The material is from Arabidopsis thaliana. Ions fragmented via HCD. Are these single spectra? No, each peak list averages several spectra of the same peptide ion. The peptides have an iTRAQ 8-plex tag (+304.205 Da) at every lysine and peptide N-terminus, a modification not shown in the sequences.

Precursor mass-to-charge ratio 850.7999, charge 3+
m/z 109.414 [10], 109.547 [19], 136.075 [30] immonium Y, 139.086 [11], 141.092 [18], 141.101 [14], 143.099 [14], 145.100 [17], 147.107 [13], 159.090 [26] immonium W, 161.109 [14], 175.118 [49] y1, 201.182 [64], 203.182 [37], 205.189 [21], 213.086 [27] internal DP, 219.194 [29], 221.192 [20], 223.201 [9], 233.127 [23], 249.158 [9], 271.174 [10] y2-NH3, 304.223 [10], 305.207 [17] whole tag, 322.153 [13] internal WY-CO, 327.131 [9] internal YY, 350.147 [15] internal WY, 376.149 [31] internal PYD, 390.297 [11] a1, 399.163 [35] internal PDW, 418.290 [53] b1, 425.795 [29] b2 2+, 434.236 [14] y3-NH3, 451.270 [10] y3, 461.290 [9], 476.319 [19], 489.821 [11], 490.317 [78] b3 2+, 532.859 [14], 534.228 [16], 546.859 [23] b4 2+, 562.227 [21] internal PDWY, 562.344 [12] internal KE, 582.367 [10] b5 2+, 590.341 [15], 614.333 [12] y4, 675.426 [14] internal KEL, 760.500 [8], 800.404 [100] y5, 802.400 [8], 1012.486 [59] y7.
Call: LKELAPYDPDWYYIR
Confidence: 0.99